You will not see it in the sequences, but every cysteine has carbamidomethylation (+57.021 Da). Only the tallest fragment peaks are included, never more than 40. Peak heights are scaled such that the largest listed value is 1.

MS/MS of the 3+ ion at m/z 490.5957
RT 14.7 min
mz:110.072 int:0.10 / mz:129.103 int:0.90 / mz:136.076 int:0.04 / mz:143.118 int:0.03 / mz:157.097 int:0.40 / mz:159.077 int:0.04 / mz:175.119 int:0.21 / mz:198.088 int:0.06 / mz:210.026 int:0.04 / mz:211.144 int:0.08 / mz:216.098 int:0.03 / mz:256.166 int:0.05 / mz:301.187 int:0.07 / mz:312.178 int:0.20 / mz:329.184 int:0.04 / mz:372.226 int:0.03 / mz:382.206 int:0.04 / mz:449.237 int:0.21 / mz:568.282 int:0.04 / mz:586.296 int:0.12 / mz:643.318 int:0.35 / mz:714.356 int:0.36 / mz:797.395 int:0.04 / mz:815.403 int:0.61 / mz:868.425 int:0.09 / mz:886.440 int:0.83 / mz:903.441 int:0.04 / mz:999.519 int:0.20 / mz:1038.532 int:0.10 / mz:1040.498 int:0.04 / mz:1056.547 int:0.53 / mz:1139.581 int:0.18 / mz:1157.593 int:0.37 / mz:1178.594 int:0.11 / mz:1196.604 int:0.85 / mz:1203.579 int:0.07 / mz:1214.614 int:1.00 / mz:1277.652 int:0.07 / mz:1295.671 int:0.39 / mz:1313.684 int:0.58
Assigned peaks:
ion	m/z
H immonium	110.07
a(2)	129.10
b(2)	157.10
internal GT	159.08
y(1)	175.12
internal GTG-H2O	198.09
internal GTG	216.10
b(3)	256.17
y(2)	312.18
internal GTGL	329.18
y(3)	449.24
y(4)-H2O	568.28
y(4)	586.30
y(5)	643.32
y(6)	714.36
y(7)-H2O	797.40
y(7)	815.40
y(8)-H2O	868.43
y(8)	886.44
y(9)	999.52
y(10)-H2O	1038.53
y(10)	1056.55
y(11)-H2O	1139.58
y(11)	1157.59
y(12)-H2O	1196.60
y(12)	1214.61
b(14)-H2O	1277.65
b(14)	1295.67
y(13)	1313.68
Best match: GVVGTGLATAGHHHR
Chance of being right: 99%
Theoretical neutral mass: 1468.7647 Da | Error: +0.4 ppm | Explained intensity: 94% | Protein: CBS domain containing protein (ACA1_382260, L8GVX6) | Position in protein: 43-57 | Taxon: Acanthamoeba castellanii

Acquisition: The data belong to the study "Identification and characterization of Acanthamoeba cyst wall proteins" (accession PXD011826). Sampled organism(s): Acanthamoeba castellanii str. Neff. Conditions of this sample: strain: Neff; material: purified mature cyst walls. Protein digestion was performed with trypsin.